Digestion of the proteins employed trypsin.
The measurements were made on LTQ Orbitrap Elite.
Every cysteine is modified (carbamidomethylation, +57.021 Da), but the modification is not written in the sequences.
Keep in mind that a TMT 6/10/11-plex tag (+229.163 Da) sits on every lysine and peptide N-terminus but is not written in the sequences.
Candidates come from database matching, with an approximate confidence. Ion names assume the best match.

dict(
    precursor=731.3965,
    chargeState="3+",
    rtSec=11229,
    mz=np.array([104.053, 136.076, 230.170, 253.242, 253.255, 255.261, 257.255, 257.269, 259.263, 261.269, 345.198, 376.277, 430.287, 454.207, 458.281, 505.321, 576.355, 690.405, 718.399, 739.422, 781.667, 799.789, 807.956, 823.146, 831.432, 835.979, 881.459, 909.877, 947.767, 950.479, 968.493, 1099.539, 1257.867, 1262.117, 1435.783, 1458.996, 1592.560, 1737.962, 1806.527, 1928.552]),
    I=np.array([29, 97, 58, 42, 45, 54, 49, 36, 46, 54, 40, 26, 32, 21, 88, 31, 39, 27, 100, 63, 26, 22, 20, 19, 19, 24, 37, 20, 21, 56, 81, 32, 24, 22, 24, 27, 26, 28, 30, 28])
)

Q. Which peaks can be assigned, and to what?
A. 376.277 = y1 +K | 505.321 = y2 +E | 576.355 = y3 +A | 739.422 = y4 +Y | 345.198 = b1 +D | 458.281 = b2 +L | 718.399 = b4 +PY | 881.459 = b5 +Y | 968.493 = b6 +S | 1099.539 = b7 +M | 950.479 = b6-H2O | 430.287 = a2 | 690.405 = a4 | 104.053 = immonium M | 136.076 = immonium Y | 230.170 = whole tag

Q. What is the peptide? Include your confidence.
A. DLPYYSMILQYAEK
Match confidence: 99%

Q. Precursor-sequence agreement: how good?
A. We calculate m/z 731.3953, so the error is +1.6 ppm.